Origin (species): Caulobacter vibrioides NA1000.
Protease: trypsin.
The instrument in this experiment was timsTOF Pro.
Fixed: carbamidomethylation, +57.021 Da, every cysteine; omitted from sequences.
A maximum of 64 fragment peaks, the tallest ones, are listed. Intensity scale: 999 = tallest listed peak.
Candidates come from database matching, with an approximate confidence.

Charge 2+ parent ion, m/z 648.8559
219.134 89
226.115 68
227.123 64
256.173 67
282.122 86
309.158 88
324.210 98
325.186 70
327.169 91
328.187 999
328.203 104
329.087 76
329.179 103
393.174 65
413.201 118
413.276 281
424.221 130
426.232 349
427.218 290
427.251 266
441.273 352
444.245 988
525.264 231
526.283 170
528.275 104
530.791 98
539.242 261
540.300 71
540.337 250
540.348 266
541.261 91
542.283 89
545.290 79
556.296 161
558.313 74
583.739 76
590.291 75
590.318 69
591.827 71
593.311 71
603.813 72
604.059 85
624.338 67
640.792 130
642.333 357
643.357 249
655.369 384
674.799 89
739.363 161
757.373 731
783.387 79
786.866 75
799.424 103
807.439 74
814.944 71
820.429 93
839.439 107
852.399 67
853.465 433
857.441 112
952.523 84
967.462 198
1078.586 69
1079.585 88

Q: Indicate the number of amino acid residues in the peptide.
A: It has 12 residues.

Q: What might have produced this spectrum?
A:
1) VLDIVDPTPQTV, firm, 99%

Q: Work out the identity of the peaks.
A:
219.134	y2+
309.158	internal TPQ-H2O
327.169	internal TPQ
328.187	b3+
329.179	y3-H2O+
413.201	internal VDPT
413.276	a4+
424.221	internal PTPQ
426.232	y4-H2O+
427.218	y4-NH3+
441.273	b4+
444.245	y4+
525.264	internal PTPQT
528.275	y5-NH3+
540.337	b5+
545.290	y5+
624.338	y6-H2O+
642.333	y6+
655.369	b6+
739.363	y7-H2O+
757.373	y7+
853.465	b8+
1078.586	b10+
1079.585	b10+ M+1

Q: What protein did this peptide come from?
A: Small ribosomal subunit protein uS10 (rpsJ, B8H4D3), residues 73 to 84.